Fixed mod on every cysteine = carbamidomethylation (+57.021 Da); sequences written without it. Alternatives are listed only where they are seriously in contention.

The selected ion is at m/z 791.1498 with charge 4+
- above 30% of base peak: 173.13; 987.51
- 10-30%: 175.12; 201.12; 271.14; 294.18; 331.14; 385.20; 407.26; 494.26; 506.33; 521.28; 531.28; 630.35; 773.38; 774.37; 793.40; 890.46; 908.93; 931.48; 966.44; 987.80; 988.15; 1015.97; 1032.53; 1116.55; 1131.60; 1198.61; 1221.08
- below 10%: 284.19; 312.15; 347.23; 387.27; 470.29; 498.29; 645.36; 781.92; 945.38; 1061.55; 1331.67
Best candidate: SLGNVIHPDVVVN[Deamidated]GGQDQSKEPPYGADVLR
Match probability: 0.90
Chemical formula: C137H217N39O47 | Matched intensity: 67% | Organism: Homo sapiens | Order not shown by the fragments: S1-L2, G3-H7, P8-V10, G14-Q18, S19-K20, G25-D27, V28-L29
Assigned peaks:
| m/z | ion |
|---|---|
| 987.51 | y(9) |
| 173.13 | a(2) |
| 1116.55 | y(10) |
| 175.12 | y(1) |
| 966.44 | y(18)²⁺ |
| 890.46 | y(8) |
| 1221.08 | y(23)²⁺ |
| 494.26 | y(9)²⁺ |
| 630.35 | y(6) |
| 1131.60 | b(11) |
| 201.12 | b(2) |
| 987.80 | y(28)³⁺ |
| 1015.97 | y(19)²⁺ |
| 271.14 | int GNV |
| 908.93 | y(17)²⁺ |
| 1032.53 | b(10) |
| 793.40 | y(7) |
| 312.15 | int PDV |
| 387.27 | y(3) |
| 1331.67 | y(12) |

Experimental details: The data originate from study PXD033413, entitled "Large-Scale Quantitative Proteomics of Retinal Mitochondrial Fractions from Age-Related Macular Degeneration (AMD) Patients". Biological source: Homo sapiens. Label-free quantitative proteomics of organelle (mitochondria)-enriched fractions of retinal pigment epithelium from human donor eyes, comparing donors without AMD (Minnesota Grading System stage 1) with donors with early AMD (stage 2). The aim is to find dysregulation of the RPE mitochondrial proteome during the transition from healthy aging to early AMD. Conditions of this sample: material: retinal pigment epithelium, organelle-enriched fraction; clinical group: no AMD (Minnesota Grading System stage 1). The proteins were cleaved with trypsin. Acquisition was done on Orbitrap Fusion Lumos.